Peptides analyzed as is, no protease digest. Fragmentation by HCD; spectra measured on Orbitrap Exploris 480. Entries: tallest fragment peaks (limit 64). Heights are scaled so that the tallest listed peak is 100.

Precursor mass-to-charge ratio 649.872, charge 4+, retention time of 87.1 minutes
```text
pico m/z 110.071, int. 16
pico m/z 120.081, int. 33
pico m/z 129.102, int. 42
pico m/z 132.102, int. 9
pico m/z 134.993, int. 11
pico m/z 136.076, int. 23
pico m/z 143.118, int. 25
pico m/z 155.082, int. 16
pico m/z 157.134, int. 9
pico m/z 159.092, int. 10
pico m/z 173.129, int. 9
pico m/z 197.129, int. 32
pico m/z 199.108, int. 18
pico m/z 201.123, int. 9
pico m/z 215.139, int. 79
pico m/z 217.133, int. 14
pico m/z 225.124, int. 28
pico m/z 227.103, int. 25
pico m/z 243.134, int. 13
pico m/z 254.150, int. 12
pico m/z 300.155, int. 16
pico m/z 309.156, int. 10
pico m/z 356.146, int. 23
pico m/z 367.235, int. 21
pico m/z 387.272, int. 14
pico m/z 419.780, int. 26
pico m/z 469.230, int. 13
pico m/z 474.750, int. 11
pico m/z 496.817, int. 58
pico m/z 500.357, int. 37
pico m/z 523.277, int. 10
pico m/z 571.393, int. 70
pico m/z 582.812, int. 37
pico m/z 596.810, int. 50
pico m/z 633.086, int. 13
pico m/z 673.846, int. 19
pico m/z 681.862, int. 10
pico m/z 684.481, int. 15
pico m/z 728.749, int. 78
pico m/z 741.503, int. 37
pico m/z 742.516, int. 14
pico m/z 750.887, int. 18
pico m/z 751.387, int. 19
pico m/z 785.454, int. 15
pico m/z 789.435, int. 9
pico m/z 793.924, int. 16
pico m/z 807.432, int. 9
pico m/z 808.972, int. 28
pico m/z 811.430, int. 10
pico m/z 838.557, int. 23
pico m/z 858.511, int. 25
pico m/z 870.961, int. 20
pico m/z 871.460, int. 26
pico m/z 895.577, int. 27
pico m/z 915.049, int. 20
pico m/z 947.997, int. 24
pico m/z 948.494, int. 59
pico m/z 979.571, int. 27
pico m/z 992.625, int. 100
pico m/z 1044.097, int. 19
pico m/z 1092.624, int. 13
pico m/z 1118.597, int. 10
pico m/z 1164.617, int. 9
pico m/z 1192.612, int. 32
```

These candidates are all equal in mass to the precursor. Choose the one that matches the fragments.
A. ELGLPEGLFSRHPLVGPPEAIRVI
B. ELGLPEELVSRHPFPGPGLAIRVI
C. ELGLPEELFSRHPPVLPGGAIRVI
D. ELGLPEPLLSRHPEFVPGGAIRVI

Best fit: B
b and y ions matched in the spectrum: 12 for A, 22 for B, 15 for C and 12 for D.

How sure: very high
Annotation: immonium H 110.071, immonium F 120.081, y1 132.102, int. PG 155.082, int. PE-CO 199.108, a2 215.139, b2-H2O 225.124, int. PE 227.103, b2 243.134, b3 300.155, int. PGPG 309.156, int. PEE 356.146, y3 387.272, y8++ 419.780, int. LPEE 469.230, y10++ 496.817, y4 500.357, y5 571.393, y6 684.481, y20+++ 728.749, y7 741.503, y22+++ 785.454, b22+++ 789.435, b14-H2O++ 793.924, y15++ 808.972, y8 838.557, y16++ 858.511, b16-H2O++ 870.961, b16-NH3++ 871.460, y9 895.577, y17++ 915.049, b18-H2O++ 947.997, b18-NH3++ 948.494, y18++ 979.571, y10 992.625, y19++ 1044.097, y20++ 1092.624